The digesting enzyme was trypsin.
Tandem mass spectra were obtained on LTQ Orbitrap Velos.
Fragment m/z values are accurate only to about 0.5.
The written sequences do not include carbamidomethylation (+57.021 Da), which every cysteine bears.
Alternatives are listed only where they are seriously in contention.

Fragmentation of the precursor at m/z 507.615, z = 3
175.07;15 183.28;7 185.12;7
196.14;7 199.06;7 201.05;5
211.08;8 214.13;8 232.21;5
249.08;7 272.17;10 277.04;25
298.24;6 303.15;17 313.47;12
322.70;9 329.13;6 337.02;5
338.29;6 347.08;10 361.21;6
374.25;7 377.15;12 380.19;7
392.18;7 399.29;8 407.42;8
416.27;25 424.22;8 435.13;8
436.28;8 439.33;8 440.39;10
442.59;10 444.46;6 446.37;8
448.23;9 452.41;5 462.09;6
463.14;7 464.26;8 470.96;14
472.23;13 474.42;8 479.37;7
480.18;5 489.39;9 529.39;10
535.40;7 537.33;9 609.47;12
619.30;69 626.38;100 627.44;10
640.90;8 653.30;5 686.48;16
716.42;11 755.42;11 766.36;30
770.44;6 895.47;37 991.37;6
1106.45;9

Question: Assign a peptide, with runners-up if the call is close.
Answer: RYDALFEPLLQR
Match confidence: very strong

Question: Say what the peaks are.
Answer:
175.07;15[y_1] 183.28;7[?] 185.12;7[?]
196.14;7[?] 199.06;7[?] 201.05;5[?]
211.08;8[?] 214.13;8[?] 232.21;5[?]
249.08;7[?] 272.17;10[?] 277.04;25[?]
298.24;6[?] 303.15;17[y_2] 313.47;12[?]
322.70;9[?] 329.13;6[?] 337.02;5[?]
338.29;6[?] 347.08;10[?] 361.21;6[?]
374.25;7[?] 377.15;12[?] 380.19;7[?]
392.18;7[?] 399.29;8[y_3-17] 407.42;8[?]
416.27;25[y_3] 424.22;8[?] 435.13;8[b_3]
436.28;8[?] 439.33;8[b_7-18^2] 440.39;10[?]
442.59;10[?] 444.46;6[?] 446.37;8[?]
448.23;9[b_7^2] 452.41;5[?] 462.09;6[?]
463.14;7[?] 464.26;8[?] 470.96;14[?]
472.23;13[?] 474.42;8[?] 479.37;7[?]
480.18;5[?] 489.39;9[?] 529.39;10[y_4]
535.40;7[?] 537.33;9[?] 609.47;12[?]
619.30;69[b_5] 626.38;100[y_5] 627.44;10[y_5 13C]
640.90;8[?] 653.30;5[?] 686.48;16[?]
716.42;11[?] 755.42;11[y_6] 766.36;30[b_6]
770.44;6[?] 895.47;37[b_7] 991.37;6[?]
1106.45;9[?]